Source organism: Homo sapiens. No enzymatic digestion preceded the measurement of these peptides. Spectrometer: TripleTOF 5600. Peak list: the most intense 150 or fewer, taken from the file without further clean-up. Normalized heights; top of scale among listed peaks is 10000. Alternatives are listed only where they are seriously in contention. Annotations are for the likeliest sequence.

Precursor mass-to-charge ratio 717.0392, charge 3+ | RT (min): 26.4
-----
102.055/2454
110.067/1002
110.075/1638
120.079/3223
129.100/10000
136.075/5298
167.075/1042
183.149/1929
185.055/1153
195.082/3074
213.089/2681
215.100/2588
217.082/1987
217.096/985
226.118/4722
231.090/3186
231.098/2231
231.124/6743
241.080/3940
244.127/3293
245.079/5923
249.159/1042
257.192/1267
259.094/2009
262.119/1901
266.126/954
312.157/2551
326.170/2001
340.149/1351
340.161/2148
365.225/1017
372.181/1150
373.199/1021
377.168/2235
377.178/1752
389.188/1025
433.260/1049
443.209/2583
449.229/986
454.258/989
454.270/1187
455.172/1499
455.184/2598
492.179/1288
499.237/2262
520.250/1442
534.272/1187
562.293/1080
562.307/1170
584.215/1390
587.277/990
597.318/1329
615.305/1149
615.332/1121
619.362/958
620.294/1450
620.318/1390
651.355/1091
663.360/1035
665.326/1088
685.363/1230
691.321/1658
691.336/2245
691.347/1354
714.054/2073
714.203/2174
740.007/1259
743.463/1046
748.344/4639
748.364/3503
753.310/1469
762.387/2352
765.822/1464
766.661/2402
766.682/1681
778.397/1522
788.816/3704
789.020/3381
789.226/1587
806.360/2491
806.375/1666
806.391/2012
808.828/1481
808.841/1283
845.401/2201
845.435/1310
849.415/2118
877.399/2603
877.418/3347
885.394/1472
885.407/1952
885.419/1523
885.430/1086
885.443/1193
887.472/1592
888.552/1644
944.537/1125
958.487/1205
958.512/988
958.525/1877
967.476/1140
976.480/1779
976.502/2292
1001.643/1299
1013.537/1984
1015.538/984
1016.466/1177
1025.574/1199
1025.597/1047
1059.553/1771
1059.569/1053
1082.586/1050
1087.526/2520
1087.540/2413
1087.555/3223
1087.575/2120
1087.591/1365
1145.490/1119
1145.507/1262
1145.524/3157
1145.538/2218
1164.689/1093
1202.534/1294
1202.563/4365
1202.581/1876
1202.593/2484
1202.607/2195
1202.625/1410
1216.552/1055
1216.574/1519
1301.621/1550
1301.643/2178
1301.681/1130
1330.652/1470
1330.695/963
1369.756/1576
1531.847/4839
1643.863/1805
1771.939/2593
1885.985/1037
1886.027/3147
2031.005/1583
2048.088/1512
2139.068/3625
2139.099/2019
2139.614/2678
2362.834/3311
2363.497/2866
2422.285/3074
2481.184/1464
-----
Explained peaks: 377.17 is y3 | 492.18 is y4 | 620.29 is y5 | 691.32 is y6 | 748.34 is y7 | 885.41 is y8 | 443.21 is y8^2 | 1013.54 is y9 | 620.32 is y11^2 | 1643.86 is y14 | 377.18 is b3 | 102.06 is imm(E) | 120.08 is imm(F) | 136.08 is imm(Y)
Proposed peptide: NYVEFTRILKHGAKDKDD
Probability: 0.90
Modifications: none
Chemical formula: C95H149N27O30
Mass error: -0.3 ppm
Share of listed intensity explained: 11%
From protein: Myosin regulatory light polypeptide 9 (MYL9, P24844)
Protein positions: 155-172
Species: Homo sapiens
Precursor neutral mass: 2148.096 Da